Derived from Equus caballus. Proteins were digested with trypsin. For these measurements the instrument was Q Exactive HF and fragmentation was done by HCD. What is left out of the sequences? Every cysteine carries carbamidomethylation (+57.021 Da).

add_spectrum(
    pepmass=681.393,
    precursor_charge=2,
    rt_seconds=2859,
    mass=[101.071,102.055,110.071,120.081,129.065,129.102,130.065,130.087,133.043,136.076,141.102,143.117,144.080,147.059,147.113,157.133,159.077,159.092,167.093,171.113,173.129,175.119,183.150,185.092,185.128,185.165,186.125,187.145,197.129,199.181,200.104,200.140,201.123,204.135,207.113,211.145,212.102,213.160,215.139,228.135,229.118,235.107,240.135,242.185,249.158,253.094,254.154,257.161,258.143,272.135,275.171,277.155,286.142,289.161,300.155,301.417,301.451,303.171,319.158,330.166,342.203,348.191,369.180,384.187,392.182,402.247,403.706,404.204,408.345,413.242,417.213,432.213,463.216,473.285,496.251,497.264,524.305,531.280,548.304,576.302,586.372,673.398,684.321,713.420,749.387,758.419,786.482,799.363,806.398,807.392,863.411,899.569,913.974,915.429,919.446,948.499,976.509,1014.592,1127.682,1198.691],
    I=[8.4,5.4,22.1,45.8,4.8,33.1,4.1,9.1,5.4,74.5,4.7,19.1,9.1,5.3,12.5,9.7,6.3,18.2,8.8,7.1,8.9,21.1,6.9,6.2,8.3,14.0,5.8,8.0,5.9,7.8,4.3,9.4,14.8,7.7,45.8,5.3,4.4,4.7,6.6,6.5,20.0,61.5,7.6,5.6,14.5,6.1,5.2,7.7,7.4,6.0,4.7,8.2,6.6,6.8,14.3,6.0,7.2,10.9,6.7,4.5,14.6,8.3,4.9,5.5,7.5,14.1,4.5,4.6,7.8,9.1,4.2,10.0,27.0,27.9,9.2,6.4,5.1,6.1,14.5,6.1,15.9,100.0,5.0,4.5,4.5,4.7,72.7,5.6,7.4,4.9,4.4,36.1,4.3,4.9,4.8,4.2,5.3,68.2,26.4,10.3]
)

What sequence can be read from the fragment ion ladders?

Precursor m/z = 681.393, charge = 2+, neutral mass = 1360.771 Da.

y fragments, read from the C-terminus, starting with one water and one proton (19.018):
y1 175.119: +156.101 = R
y2 289.161: +114.042 = N
y3 402.247: +113.086 = L/I
y4 473.285: +71.038 = A
y5 586.372: +113.087 = L/I
y6 673.398: +87.026 = S
y7 786.482: +113.084 = L/I
y8 899.569: +113.087 = L/I
y9 1014.592: +115.023 = D
y10 1127.682: +113.090 = L/I
From: last y ion; to: whole peptide (MH+); difference: 234.10 = a gap that may be A + Y, or F + S, or H + P (this step gives no order)

b ions, from the N-terminus, starting at a proton (1.007):
b2 235.107: +234.100 = a gap that may be A + Y, or F + S, or H + P (this step gives no order)
b3 348.191: +113.084 = L/I
b4 463.216: +115.025 = D
b5 576.302: +113.086 = L/I

Putting the steps together: [234.100 Da]LDLLSLALNR. This is not a full sequence. I and L are not distinguished.

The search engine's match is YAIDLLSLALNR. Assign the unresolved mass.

- YA: calculated 234.100, observed 234.100
Total: 1360.771 Da calculated, 1360.771 Da from the precursor.

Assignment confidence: almost certain
Peak identities: 136.076 (immonium Y) | 157.133 (internal AI-CO) | 173.129 (internal LS-CO) | 175.119 (y1) | 185.128 (internal AI) | 200.140 (internal LN-CO) | 201.123 (internal LS) | 207.113 (a2) | 228.135 (internal LN) | 229.118 (internal ID) | 235.107 (b2) | 272.135 (y2-NH3) | 289.161 (y2) | 300.155 (internal AID) | 342.203 (internal IDL) | 348.191 (b3) | 402.247 (y3) | 413.242 (internal AIDL) | 463.216 (b4) | 473.285 (y4) | 548.304 (a5) | 576.302 (b5) | 586.372 (y5) | 673.398 (y6) | 786.482 (y7) | 899.569 (y8) | 1014.592 (y9) | 1127.682 (y10)